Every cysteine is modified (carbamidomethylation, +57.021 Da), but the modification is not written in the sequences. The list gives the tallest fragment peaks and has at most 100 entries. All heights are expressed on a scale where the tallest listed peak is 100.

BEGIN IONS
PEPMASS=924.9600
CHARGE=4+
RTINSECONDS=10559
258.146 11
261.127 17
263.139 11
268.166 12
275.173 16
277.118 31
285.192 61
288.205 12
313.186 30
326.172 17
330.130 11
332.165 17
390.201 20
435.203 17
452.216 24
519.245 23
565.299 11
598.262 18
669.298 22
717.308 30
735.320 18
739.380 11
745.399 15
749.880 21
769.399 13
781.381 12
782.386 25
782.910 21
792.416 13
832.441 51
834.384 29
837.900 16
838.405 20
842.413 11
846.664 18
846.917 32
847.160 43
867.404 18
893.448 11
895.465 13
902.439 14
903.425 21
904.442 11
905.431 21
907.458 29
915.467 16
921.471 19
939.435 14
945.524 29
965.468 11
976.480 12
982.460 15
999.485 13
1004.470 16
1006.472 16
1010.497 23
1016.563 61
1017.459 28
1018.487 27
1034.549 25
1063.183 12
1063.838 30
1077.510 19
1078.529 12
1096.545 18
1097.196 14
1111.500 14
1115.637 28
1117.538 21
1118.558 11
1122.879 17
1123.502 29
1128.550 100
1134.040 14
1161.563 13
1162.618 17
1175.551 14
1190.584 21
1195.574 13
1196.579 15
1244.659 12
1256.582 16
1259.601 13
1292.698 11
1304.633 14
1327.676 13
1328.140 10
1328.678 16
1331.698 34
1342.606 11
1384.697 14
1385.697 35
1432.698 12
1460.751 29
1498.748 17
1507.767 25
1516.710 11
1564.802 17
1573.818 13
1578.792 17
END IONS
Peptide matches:
#1 AAAVPVEFQEHHLSEVQNMASEEKLEQVLSSMK isolated at M+1 (prob. 90%)
Modifications: none; Monoisotopic mass: 3694.7971 Da; Share of listed intensity explained: 32%; Cleavages seen: 15 of 32; Protein's organism: Homo sapiens; Measured neutral mass: 3695.811 Da (M+1 peak)
Labelled peaks:
261.127,y2-NH3
268.166,internal AVP
285.192,a4
313.186,b4
326.172,internal PVE
452.216,y4
565.299,y5
749.880,b14-H2O^2
781.381,y14-NH3^2
792.416,y7
846.917,y15-NH3^2
895.465,b9-H2O
903.425,y16-H2O^2
904.442,y8-NH3
921.471,y8
976.480,y17^2
1016.563,y9-H2O
1034.549,y9
1063.183,y27^3
1128.550,y29^3
1134.040,y20^2
1161.563,y30^3
1190.584,y21^2
1327.676,y23^2
1498.748,b14-H2O
1507.767,y13
1516.710,b27^2
1578.792,y14

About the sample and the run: In terms of species, the sample is from Homo sapiens. The sample: strain: OVISE; material: cultured cells; genotype: ARID1A mutant with tet-inducible wild-type ARID1A; treatment: doxycycline (ARID1A induction); dose: 1 µg/ml; time: 96 h; medium: RPMI 1640 with 10% fetal calf serum. Digestion of the proteins employed trypsin. Frag. method: HCD.